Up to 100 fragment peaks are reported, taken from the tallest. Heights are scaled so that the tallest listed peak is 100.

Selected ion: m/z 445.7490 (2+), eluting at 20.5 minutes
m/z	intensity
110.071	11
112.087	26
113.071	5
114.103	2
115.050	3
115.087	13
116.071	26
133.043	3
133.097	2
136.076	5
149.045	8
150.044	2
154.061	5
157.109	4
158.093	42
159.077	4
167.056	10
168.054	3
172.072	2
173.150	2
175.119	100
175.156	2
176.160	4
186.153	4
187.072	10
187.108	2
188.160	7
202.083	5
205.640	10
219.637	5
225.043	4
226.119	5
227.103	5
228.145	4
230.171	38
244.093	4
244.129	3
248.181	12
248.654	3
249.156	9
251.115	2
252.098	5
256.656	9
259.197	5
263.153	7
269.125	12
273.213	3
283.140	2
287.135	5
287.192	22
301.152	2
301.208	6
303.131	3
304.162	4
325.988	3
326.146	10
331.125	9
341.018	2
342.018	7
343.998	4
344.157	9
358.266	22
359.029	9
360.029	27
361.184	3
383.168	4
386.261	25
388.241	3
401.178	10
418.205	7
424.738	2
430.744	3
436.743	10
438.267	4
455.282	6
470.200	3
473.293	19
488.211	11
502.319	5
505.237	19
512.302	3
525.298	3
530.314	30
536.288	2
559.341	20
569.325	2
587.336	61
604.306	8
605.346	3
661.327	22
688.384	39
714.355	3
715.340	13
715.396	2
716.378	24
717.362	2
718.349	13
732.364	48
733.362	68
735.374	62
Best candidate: [+229.1629]-GVSGGER
Estimated confidence: 99%
Calculated mass: 889.4820 Da
Error: +1.6 ppm
Intensity explained: 52%
Neutral mass: 889.483 Da
Peak assignments:
ion	m/z
R-NH3 immonium	112.087
y1-H2O+	157.109
y1-NH3+	158.093
y1+	175.119
SGG internal	202.083
VSG-H2O internal	226.119
cleaved tag	230.171
GGE internal	244.093
VSG internal	244.129
a1+	259.197
y2-NH3+	287.135
b1+	287.192
VSGG internal	301.152
y2+	304.162
SGGE internal	331.125
y3-NH3+	344.157
a2+	358.266
y3+	361.184
b2+	386.261
y4-NH3+	401.178
y4+	418.205
precursor-H2O++	436.743
b3-H2O+	455.282
b3+	473.293
y5-NH3+	488.211
a4+	502.319
y5+	505.237
b4-H2O+	512.302
b4+	530.314
a5+	559.341
b5-H2O+	569.325
b5+	587.336
y6+	604.306
a6+	688.384
b6+	716.378

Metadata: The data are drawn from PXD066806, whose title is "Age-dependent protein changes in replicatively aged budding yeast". Biological source: Saccharomyces cerevisiae. Conditions of this sample: strain: BY4743 (diploid); material: isolated nuclei. Enzyme: trypsin. Source instrument: Q Exactive.